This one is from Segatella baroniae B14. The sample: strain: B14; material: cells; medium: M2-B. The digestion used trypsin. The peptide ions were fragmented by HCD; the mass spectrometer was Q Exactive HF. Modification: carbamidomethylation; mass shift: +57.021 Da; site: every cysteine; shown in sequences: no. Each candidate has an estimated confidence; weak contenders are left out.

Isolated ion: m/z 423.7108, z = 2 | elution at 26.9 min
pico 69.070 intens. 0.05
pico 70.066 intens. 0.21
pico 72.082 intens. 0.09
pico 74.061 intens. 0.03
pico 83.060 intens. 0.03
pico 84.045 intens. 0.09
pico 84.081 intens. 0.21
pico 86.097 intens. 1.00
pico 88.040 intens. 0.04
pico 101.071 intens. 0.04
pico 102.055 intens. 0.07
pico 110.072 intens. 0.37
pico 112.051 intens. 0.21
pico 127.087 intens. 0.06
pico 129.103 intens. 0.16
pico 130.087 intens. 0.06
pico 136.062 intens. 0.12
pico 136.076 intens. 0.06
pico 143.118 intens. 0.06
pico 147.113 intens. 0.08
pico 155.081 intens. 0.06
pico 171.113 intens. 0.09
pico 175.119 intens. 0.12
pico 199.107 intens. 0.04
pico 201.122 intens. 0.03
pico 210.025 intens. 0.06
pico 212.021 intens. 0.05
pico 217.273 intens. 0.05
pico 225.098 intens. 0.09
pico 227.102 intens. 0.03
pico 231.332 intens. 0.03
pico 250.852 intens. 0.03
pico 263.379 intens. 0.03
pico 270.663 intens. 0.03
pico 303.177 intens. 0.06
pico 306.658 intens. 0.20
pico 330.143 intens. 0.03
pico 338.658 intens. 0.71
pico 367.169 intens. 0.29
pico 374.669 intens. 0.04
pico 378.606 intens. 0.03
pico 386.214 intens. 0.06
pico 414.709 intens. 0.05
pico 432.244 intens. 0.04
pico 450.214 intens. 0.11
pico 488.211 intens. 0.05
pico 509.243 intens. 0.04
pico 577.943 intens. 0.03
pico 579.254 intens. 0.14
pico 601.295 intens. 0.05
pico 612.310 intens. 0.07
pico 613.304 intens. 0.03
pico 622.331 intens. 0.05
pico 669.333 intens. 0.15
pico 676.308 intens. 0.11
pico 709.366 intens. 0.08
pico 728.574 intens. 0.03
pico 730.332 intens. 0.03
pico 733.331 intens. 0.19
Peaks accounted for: 175.119: y1 +R | 303.177: y2 +Q | 450.214: y3 +M[Oxidation] | 579.254: y4 +E | 676.308: y5 +P | 338.658: y5(2+) | 733.331: y6 +G | 367.169: y6(2+) | 171.113: b2 +IG | 386.214: y3-CH4SO | 612.310: y5-CH4SO | 306.658: y5-CH4SO(2+) | 330.143: y5-NH3(2+) | 669.333: y6-CH4SO | 143.118: a2 | 414.709: prec-H2O(2+) | 127.087: int(GP-CO) | 155.081: int(GP) | 199.107: int(PE-CO) | 227.102: int(PE) | 70.066: immonium P | 84.045: immonium E-H2O | 86.097: immonium L/I | 101.071: immonium Q | 102.055: immonium E
Leading candidate: IGPEM[Oxidation]QR, probability 99%
Formula: C34H59N11O12S | Bonds covered: 6 of 6 | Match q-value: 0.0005 | Protein match: Transcriptional regulator, MerR family (PBR_1702, D8DV86) | Position in protein: 154-160 | Precursor neutral mass: 845.407 Da